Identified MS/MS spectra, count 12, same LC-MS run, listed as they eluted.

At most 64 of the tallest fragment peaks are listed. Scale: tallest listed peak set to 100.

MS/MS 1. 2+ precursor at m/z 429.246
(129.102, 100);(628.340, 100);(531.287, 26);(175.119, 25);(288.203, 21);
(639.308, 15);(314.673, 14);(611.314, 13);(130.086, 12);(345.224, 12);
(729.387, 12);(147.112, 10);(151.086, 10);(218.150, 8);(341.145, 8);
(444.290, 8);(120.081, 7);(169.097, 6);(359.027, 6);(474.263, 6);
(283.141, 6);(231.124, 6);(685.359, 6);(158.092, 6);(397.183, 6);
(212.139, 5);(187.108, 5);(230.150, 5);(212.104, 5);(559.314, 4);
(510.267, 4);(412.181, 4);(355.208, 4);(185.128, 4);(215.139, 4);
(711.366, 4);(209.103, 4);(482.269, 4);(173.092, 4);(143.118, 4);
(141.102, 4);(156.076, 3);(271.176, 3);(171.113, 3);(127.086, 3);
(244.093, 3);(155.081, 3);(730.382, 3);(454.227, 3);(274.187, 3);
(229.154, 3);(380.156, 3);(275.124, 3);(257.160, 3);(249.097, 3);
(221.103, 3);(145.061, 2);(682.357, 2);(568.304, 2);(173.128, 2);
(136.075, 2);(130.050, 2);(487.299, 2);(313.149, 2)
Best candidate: KTPGGELR [firm, 99%]
Modifications: none
Explained peaks:
628.340  y6
531.287  y5
175.119  y1
288.203  y2
314.673  y6++
611.314  y6-NH3
729.387  y7
341.145  PGGE internal
474.263  y4
158.092  y1-NH3
212.139  b2-H2O
230.150  b2
212.104  PGG internal
271.176  y2-NH3
127.086  PG-CO internal
244.093  GGE internal
155.081  PG internal
454.227  PGGEL internal
313.149  TPGG internal

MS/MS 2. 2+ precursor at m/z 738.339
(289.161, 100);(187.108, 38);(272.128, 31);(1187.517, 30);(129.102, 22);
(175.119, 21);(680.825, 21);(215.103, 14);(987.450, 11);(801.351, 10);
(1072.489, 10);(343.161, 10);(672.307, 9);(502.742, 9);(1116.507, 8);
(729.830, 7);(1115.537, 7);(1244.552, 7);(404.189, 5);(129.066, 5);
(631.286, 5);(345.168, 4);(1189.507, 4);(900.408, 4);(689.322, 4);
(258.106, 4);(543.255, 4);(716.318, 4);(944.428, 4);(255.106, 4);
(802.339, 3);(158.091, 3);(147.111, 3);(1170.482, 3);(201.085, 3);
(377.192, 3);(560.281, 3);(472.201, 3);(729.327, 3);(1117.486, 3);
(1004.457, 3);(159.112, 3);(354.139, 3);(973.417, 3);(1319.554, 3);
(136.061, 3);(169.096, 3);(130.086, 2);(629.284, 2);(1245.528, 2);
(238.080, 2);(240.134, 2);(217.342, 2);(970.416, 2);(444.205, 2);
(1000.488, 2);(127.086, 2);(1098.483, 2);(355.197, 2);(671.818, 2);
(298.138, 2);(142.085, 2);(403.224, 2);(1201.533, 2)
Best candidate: DVGAESVEERDNR [firm, 99%]
Modifications: none
Explained peaks:
289.161  y2
187.108  a2
272.128  b3
1187.517  b11
175.119  y1
680.825  y12++
215.103  b2
987.450  y8-NH3
801.351  y6-NH3
1072.489  b10
343.161  b4
672.307  y5-NH3
502.742  y8++
729.830  precursor-NH3++
1244.552  y11-NH3
404.189  y3
129.066  GA internal
631.286  y11++
900.408  y7-NH3
258.106  GAE internal
158.091  y1-NH3
1170.482  b11-NH3
201.085  AE internal
472.201  b5
729.327  precursor-H2O++
444.205  a5
671.818  y12-H2O++

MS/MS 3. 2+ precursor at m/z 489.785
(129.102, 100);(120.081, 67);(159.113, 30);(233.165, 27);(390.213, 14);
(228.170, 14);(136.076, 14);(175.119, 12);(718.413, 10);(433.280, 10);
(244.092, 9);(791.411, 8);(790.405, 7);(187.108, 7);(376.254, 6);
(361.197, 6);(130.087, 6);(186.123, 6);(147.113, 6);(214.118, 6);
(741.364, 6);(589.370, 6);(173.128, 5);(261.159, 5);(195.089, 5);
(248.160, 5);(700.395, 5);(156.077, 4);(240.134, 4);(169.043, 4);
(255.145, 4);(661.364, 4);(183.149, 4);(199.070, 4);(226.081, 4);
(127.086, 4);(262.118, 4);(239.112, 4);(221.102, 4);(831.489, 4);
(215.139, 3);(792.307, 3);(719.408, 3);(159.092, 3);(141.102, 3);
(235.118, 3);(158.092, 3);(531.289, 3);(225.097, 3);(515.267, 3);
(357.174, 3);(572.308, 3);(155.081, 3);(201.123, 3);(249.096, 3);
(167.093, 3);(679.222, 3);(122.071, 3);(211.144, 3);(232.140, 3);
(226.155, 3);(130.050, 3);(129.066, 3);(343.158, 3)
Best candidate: FLENVKTK [good, 90%]
Modifications: none
Explained peaks:
129.102  y1-H2O
120.081  imm(F)
233.165  a2
718.413  y6
376.254  y3
130.087  y1-NH3
147.113  y1
589.370  y5
261.159  b2
248.160  y2
700.395  y6-H2O
831.489  y7
357.174  LEN internal
343.158  ENV internal

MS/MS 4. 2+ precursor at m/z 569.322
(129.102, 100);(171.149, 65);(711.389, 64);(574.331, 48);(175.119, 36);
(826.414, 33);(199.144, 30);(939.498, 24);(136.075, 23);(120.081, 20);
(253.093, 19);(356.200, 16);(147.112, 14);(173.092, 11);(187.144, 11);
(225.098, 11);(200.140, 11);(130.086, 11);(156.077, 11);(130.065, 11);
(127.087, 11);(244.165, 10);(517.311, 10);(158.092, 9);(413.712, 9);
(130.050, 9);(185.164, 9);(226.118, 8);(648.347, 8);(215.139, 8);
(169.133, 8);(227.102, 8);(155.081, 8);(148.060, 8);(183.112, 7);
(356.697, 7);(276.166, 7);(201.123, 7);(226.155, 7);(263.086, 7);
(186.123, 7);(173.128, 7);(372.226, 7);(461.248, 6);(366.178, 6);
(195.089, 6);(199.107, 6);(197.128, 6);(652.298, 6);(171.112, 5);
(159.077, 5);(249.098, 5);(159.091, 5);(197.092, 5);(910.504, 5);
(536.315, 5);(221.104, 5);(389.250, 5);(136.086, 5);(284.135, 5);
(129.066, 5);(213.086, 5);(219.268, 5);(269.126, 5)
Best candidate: VVIDHGQTLR [firm, 99%]
Modifications: none
Explained peaks:
171.149  a2
711.389  y6
574.331  y5
175.119  y1
826.414  y7
199.144  b2
939.498  y8
253.093  DH internal
356.200  y6++
187.144  TL-CO internal
225.098  DH-CO internal
517.311  y4
158.092  y1-NH3
413.712  y7++
215.139  TL internal
372.226  y3-NH3
461.248  y8-H2O++
366.178  IDH internal
195.089  HG internal
197.128  TL-H2O internal
389.250  y3

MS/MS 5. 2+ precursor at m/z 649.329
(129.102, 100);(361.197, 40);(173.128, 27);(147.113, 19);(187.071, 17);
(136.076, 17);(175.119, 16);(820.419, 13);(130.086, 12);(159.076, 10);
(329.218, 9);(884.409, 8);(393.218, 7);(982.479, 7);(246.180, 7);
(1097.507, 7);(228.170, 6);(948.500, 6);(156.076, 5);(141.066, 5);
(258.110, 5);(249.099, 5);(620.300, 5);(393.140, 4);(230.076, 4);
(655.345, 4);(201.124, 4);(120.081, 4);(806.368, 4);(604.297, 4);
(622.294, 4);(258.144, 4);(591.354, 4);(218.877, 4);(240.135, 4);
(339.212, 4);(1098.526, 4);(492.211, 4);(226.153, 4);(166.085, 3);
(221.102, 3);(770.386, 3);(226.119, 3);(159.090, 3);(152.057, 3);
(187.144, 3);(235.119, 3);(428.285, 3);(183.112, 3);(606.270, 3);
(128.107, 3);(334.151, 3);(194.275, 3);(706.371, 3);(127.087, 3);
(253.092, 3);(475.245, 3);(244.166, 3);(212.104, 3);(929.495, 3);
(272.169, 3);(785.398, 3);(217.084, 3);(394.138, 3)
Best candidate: GEVKNDYVM(ox)VK [firm, 99%]
Modifications: oxidation on M9
Explained peaks:
129.102  y1-H2O
147.113  y1
187.071  b2
136.076  imm(Y)
820.419  y7-CH4SO
130.086  y1-NH3
159.076  a2
329.218  y3-CH4SO
884.409  y7
393.218  y3
246.180  y2
228.170  y2-H2O
393.140  NDY internal
655.345  y5
806.368  b7
258.144  a3
492.211  NDYV internal
770.386  y6
428.285  y4-CH4SO
706.371  y6-CH4SO

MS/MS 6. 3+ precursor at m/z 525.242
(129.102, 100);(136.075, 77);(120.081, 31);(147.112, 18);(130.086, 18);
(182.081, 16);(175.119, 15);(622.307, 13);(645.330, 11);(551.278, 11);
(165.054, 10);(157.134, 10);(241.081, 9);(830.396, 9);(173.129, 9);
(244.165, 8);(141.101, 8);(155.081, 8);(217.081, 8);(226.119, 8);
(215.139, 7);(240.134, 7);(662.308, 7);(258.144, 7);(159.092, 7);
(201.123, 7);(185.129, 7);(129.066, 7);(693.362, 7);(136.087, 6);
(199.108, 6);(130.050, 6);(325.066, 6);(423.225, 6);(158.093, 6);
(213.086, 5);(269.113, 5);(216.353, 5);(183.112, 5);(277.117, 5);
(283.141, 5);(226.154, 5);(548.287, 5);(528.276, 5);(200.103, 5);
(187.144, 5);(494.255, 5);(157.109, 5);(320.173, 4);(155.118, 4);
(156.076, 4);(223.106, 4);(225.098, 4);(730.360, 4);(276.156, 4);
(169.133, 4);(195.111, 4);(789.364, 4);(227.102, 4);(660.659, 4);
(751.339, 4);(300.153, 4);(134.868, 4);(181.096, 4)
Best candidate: KTGDGYEEAAGAFEK isolated at M+1 [good, 90%]
Modifications: none
Explained peaks:
129.102  y1-H2O
136.075  imm(Y)
120.081  imm(F)
147.112  y1
130.086  y1-NH3
622.307  y6
551.278  y5
258.144  y2-H2O
693.362  y7
423.225  y3
200.103  AAG internal
494.255  y4
276.156  y2
751.339  b7

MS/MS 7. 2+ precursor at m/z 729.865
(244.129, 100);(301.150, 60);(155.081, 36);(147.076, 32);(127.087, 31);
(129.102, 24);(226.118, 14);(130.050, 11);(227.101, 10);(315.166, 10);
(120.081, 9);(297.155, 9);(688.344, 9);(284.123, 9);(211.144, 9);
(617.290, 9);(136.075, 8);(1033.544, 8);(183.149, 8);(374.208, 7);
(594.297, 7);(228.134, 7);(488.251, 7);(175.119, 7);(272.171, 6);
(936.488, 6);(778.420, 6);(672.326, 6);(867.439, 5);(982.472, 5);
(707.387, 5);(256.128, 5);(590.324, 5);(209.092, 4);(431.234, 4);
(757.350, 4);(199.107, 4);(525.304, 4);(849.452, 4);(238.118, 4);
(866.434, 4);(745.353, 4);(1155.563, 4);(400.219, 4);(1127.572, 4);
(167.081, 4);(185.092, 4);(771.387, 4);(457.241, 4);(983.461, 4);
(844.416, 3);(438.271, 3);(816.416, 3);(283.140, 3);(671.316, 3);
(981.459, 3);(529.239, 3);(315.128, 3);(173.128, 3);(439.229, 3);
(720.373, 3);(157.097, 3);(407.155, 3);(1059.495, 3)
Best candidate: DKAPLYNEAGVGPQ [firm, 99%]
Modifications: none
Explained peaks:
244.129  b2
301.150  y3
155.081  GP internal
147.076  y1
127.087  GP-CO internal
129.102  GV-CO internal
226.118  b2-H2O
130.050  y1-NH3
227.101  b2-NH3
315.166  b3
297.155  b3-H2O
284.123  y3-NH3
211.144  PL internal
617.290  PLYNE internal
136.075  imm(Y)
183.149  PL-CO internal
374.208  PLY internal
228.134  AGV internal
488.251  PLYN internal
525.304  b5
400.219  y4
457.241  y5
283.140  y3-H2O
315.128  NEA internal
157.097  GV internal
407.155  YNE internal

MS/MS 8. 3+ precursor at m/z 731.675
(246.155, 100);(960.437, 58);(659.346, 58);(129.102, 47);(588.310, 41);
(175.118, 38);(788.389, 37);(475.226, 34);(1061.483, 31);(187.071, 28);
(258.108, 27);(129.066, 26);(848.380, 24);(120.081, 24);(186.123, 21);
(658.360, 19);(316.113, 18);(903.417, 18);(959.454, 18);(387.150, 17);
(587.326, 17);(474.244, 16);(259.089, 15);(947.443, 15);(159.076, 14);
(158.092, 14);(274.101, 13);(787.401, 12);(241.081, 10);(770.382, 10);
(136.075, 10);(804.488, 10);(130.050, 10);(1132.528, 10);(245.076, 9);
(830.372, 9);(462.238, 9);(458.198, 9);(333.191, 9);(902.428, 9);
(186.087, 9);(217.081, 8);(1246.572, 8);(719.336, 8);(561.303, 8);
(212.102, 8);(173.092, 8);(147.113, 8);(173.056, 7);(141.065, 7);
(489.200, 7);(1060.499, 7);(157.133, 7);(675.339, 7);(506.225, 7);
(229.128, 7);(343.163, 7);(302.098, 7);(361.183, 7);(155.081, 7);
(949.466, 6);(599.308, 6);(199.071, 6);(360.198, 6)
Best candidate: AGEEFGKEVNATGDEAINN(deam)AR [good, 95%]
Modifications: deamidation on N19
Explained peaks:
246.155  y2
960.437  y9
659.346  y6
588.310  y5
175.118  y1
788.389  y7
475.226  y4
1061.483  b10
187.071  GE internal
258.108  b3
129.066  b2
848.380  b8
120.081  imm(F)
186.123  GK internal
316.113  GEE internal
903.417  y8
959.454  y18-H2O++
387.150  b4
947.443  b9
159.076  TG internal
158.092  y1-NH3
274.101  TGD internal
770.382  y7-H2O
1132.528  b11
245.076  DE internal
830.372  b8-H2O
462.238  EFGK internal
458.198  y4-NH3
333.191  FGK internal
186.087  NA internal
217.081  DE-CO internal
1246.572  y12
719.336  b7
173.092  AT internal
173.056  GD internal
141.065  TG-H2O internal
229.128  y2-NH3
343.163  EVN internal
302.098  GDE internal
361.183  y3
155.081  AT-H2O internal

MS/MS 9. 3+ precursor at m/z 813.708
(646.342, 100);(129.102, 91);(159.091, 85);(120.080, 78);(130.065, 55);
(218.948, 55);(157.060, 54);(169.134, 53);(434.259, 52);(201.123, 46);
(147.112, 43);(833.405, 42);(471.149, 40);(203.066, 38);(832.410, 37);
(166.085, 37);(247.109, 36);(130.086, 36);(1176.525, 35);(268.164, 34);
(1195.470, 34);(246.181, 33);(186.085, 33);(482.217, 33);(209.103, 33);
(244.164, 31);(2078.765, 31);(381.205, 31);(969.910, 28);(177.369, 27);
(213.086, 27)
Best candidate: SDGNNWGQPVAHGTWWPDSTVK [good, 90%]
Modifications: none
Explained peaks:
646.342  y6
129.102  y1-H2O
159.091  imm(W)
434.259  y4
147.112  y1
471.149  b5-NH3
203.066  b2
832.410  y7
130.086  y1-NH3
1176.525  y21++
268.164  PVA internal
246.181  y2

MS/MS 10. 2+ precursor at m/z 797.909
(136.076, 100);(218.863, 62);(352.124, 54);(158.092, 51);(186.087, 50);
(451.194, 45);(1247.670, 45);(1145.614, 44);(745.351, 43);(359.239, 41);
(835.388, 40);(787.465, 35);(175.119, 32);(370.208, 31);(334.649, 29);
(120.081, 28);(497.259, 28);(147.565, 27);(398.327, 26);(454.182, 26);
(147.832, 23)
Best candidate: NAYTSGVDSIIDLAR [good, 85%]
Modifications: none
Protein: Uncharacterized protein (ALT_4672, A0AAN4PJ48)
Protein positions: 89-103
Explained peaks:
136.076  imm(Y)
158.092  a2
186.087  b2
1145.614  y11
359.239  y3
787.465  y7
175.119  y1

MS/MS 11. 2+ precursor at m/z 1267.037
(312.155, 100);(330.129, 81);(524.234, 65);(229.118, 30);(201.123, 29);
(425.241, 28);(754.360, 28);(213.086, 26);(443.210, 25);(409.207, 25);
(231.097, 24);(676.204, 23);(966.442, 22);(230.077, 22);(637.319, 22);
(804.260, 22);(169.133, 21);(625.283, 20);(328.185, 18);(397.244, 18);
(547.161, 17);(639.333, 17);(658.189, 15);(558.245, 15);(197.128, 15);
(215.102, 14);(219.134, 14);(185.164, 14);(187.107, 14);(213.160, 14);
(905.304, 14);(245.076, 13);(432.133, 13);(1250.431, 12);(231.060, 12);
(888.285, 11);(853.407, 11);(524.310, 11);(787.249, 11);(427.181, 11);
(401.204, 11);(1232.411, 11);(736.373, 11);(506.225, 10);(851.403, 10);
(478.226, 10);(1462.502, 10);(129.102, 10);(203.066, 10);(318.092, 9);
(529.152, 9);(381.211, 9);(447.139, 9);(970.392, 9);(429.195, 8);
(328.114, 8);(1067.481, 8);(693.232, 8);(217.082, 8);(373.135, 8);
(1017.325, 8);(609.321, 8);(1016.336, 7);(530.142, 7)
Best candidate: NDSDDEQTEDTPDPVDIVDDVLS [good, 90%]
Modifications: none
Protein: Uncharacterized protein (CNMCM8927_007681, A0AAN5YNG4)
Protein positions: 115-137
Explained peaks:
312.155  DPV internal
330.129  VDD internal
524.234  PDPVD internal
201.123  y2-H2O
425.241  PVDI internal
443.210  DIVD internal
409.207  PDPV internal
676.204  b6
230.077  b2
637.319  PDPVDI internal
804.260  b7
328.185  VDI internal
547.161  b5
639.333  PVDIVD internal
658.189  b6-H2O
219.134  y2
905.304  b8
432.133  b4
1250.431  b11
888.285  b8-NH3
524.310  PVDIV internal
427.181  DPVD internal
1232.411  b11-H2O
1462.502  b13
318.092  DSD internal
529.152  b5-H2O
429.195  VDDV internal
373.135  DEQ internal
1017.325  b9-NH3
1016.336  b9-H2O

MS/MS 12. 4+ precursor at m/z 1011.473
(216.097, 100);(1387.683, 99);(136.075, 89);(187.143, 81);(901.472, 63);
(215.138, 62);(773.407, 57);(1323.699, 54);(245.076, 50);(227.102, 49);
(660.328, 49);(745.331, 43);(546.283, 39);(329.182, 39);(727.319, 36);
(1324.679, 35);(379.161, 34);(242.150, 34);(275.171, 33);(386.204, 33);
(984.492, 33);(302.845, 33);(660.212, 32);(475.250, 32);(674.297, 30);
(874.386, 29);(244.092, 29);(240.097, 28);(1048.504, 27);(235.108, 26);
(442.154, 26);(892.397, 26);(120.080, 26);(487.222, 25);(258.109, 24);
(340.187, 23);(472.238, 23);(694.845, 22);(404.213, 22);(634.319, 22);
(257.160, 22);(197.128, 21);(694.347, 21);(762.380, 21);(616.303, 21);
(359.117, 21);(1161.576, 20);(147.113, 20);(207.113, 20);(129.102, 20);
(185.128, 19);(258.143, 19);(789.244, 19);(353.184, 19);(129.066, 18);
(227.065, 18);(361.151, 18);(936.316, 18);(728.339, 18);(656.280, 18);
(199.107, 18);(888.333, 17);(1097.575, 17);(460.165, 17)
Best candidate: TIEQSDAFGDEDQDEVLAAYSQLQPEIM(ox)GALNAAEQK isolated at M+2 [good, 90%]
Modifications: oxidation on M28
Protein: Hydrophobic surface binding protein A-domain-containing protein (ALT_0314, A0AAN6BRX2)
Protein positions: 76-112
Explained peaks:
216.097  QS internal
1387.683  y13
136.075  imm(Y)
187.143  a2
901.472  y9
215.138  b2
773.407  y7
245.076  DE internal
227.102  PE internal
660.328  y6
745.331  b7
546.283  y5
329.182  SQL internal
727.319  b7-H2O
379.161  YSQ internal
242.150  QL internal
275.171  y2
386.204  y3-H2O
475.250  y4
674.297  b6
874.386  b8-H2O
244.092  DQ internal
240.097  EQ-H2O internal
1048.504  y10
235.108  AY internal
892.397  b8
120.080  imm(F)
487.222  PEIM(ox) internal
258.109  EQ internal
340.187  PEI internal
472.238  b4
694.845  y13++ M+1
404.213  y3
257.160  y2-H2O
197.128  b2-H2O
694.347  y13++
359.117  DQD internal
147.113  y1
207.113  AY-CO internal
129.102  y1-H2O
185.128  LA internal
258.143  y2-NH3
129.066  GA internal
227.065  DE-H2O internal
361.151  YSQ-H2O internal
656.280  b6-H2O
199.107  PE-CO internal
460.165  EQSD internal

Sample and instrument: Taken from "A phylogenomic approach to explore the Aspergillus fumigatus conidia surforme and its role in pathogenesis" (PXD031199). Trypsin shaving of the conidial surface of four Aspergillus species (A. fumigatus, A. fischeri, A. oerlinghausenensis, A. lentulus) in resting and swollen (4 h germinated) conidia. The aim is to find surface proteins unique to A. fumigatus. Three biological replicates per species. The sample: material: conidial surface peptides (trypsin shaving); medium: potato dextrose agar. The proteins underwent trypsin digestion. Instrument used: Q Exactive HF.